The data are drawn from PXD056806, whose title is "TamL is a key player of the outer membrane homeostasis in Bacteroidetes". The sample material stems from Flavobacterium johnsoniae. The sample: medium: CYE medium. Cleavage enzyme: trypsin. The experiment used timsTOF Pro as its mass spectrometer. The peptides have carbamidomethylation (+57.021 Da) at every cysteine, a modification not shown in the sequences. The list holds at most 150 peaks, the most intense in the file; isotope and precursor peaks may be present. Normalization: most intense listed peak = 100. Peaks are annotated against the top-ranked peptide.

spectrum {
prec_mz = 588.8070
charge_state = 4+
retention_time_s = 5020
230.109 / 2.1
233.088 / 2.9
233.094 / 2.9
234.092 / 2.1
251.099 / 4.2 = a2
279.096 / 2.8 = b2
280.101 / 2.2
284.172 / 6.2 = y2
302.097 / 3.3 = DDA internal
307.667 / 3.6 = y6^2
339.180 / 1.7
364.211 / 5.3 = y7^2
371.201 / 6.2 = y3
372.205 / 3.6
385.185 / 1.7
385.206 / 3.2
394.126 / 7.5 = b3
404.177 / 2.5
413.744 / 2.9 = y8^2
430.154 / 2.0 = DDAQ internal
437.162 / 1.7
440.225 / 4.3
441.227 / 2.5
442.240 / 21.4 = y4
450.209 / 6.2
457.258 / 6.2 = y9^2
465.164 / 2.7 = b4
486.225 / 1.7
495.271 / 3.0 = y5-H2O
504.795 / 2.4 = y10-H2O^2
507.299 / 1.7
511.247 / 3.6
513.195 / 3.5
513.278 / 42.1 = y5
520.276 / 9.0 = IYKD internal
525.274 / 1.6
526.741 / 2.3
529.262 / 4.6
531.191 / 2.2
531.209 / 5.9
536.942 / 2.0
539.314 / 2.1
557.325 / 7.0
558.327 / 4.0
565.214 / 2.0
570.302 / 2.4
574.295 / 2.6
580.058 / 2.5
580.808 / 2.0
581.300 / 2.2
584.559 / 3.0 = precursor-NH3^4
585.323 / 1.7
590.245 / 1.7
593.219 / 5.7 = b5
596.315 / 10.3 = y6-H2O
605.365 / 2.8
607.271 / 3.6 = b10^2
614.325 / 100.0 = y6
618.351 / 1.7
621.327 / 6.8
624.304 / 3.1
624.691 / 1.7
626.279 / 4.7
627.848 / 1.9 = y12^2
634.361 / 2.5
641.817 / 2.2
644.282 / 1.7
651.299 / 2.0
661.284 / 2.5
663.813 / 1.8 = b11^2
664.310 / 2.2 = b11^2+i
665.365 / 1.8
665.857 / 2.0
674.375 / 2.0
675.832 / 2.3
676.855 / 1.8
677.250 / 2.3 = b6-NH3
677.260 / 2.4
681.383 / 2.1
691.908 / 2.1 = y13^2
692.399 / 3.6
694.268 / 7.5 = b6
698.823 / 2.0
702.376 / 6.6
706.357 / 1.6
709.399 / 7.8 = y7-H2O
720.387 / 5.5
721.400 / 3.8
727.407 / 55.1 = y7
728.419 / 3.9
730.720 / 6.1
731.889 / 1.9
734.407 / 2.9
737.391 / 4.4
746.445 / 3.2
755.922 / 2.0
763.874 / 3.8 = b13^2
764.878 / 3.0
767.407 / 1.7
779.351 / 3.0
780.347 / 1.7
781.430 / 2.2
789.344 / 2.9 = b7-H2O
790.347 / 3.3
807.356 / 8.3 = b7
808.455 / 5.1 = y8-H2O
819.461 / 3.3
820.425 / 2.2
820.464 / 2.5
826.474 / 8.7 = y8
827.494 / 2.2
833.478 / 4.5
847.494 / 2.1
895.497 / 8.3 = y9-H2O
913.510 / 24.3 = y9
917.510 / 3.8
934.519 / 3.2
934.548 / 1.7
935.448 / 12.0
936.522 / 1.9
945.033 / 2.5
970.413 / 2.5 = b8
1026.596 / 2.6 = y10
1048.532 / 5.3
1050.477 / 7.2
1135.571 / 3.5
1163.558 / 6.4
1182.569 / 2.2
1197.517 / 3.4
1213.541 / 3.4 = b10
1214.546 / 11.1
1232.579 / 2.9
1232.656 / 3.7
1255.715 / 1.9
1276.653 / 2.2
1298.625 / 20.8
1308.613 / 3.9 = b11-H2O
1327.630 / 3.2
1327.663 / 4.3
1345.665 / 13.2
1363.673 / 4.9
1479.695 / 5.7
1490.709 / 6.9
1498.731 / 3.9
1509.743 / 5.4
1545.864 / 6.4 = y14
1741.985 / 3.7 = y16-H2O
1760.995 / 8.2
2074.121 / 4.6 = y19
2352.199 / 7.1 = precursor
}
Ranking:
  YDDAQTIYKDLLSVLTAASHK, 0.99
PTMs: none
Elemental formula: C105H166N26O35
Calculated mass: 2351.2009 Da
Mass error: -0.8 ppm
Bond coverage: 18 of 20
From protein: RagB/SusD domain protein (Fjoh_0404, A5FMX2)
Protein's organism: Flavobacterium johnsoniae
Residues the ladder does not order: Y1-D2, H20-K21